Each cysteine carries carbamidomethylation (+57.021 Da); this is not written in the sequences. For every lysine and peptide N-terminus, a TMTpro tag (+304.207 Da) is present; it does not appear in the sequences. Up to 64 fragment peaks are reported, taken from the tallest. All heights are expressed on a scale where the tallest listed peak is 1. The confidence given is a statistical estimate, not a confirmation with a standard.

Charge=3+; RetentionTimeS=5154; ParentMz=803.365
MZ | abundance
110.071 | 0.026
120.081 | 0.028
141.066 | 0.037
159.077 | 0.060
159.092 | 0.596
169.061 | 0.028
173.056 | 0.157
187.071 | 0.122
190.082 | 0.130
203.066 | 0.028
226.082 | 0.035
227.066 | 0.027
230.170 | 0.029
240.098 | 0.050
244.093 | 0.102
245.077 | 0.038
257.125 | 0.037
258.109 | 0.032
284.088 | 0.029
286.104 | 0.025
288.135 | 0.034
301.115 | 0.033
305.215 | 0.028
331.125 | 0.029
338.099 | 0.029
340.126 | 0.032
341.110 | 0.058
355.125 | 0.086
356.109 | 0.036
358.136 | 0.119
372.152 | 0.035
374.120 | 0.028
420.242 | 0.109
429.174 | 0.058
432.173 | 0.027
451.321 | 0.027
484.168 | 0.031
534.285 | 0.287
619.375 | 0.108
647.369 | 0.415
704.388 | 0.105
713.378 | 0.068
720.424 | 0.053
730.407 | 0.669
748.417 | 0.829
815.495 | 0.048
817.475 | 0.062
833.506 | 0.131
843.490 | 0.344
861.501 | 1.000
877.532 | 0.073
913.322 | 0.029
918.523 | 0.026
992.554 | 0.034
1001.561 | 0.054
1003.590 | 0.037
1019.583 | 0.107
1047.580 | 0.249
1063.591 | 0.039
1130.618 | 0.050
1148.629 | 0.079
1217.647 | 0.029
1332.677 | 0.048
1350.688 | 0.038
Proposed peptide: DNLTLWTSDQQDEEAGE[Dehydrated]GN 90%
Molecular formula: C94[13C]7H151N25[15N]2O41; Backbone bonds with an ion: 12 of 18; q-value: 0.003; From protein: 14-3-3 protein eta (Ywhah, P68511); Protein's organism: Rattus norvegicus; Neutral mass: 2407.073 Da; Order not fixed by the main ion series: S8-D9, Q10-E14, G18-N19
Peak annotations:
y2: 190.08
y3: 301.12
y4: 358.14
y5: 429.17
b1: 420.24
b2: 534.29
b3: 647.37
b4: 748.42
b5: 861.50
b6: 1047.58
b7: 1148.63
b9: 1350.69
y2-NH3: 173.06
y3-NH3: 284.09
y4-H2O: 340.13
y4-NH3: 341.11
y9-NH3: 913.32
b4-H2O: 730.41
b5-H2O: 843.49
b7-H2O: 1130.62
b8-H2O: 1217.65
b9-H2O: 1332.68
a3: 619.38
a4: 720.42
a5: 833.51
a6: 1019.58
int. GE[Dehydrated]-CO: 141.07
int. GE[Dehydrated]: 169.06
int. SD: 203.07
int. GE[Dehydrated]G: 226.08
int. DE-H2O: 227.07
int. AGE[Dehydrated]: 240.10
int. DQ: 244.09
int. DE: 245.08
int. QQ: 257.13
int. EAG: 258.11
int. WT: 288.14
int. SDQ: 331.13
int. DEE-H2O: 356.11
int. DQQ: 372.15
int. DEE: 374.12
int. TSDQ: 432.17
imm(W): 159.09
cleaved tag: 305.22

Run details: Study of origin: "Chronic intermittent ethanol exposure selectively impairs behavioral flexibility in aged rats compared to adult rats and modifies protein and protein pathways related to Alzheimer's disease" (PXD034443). The sample is from Rattus norvegicus. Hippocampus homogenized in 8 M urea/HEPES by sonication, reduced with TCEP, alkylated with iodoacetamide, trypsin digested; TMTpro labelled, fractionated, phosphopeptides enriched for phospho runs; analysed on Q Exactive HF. Sample details: material: hippocampus; time: young adult (8 weeks old at start); tmt mix: ethanol gavage and water gavage rats; fraction: 12. The sample was digested using trypsin. Spectra from Q Exactive HF.